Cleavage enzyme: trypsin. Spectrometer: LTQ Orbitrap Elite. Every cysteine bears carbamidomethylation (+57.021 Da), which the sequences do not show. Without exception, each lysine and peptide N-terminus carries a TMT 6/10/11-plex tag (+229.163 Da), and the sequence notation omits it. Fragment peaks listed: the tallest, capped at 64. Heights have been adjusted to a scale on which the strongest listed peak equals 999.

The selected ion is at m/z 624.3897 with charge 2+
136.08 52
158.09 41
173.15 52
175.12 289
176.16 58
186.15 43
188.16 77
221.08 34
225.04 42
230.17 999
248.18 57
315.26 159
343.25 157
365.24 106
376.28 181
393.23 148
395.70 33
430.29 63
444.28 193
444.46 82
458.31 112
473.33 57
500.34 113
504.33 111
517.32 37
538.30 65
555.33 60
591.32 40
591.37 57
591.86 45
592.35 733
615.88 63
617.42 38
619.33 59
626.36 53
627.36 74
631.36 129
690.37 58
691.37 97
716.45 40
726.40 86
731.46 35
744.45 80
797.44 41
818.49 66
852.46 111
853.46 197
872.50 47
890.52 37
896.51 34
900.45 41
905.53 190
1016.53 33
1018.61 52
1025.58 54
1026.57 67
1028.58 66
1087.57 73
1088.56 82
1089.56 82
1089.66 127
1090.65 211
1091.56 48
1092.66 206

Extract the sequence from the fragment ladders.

The neutral mass calculated from the precursor m/z 624.3897 and charge 2+ is 1246.765 Da.

y fragments, read from the C-terminus, starting with one water and one proton (19.018):
y1 376.28: +357.26 = K(+229.16)
y2 504.33: +128.05 = Q
y3 617.42: +113.09 = L/I
y4 731.46: +114.04 = N
y5 818.49: +87.03 = S
y6 905.53: +87.04 = S
The whole peptide (MH+) lies 342.24 above the last y ion, matching L/I with the terminal +229.16

For the b series, read from the N-terminus and start from a proton (1.007):
b1 343.25: +342.24 = L/I with the terminal +229.16
b2 430.29: +87.04 = S
b3 517.32: +87.03 = S
b4 631.36: +114.04 = N
b5 744.45: +113.09 = L/I
b6 872.50: +128.05 = Q
Mass difference, last b ion to MH+ minus H2O: 357.26 = K(+229.16)

The peptide comes out as ISSNIQK, calculated mass 1246.765 Da. These steps cannot tell L from I.

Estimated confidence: confident
Ion assignments: 230.17: cleaved tag; 315.26: a1; 343.25: b1; 376.28: y1; 430.29: b2; 504.33: y2; 517.32: b3; 615.88: prec-NH3++; 617.42: y3; 631.36: b4; 716.45: a5; 731.46: y4; 744.45: b5; 818.49: y5; 872.50: b6; 905.53: y6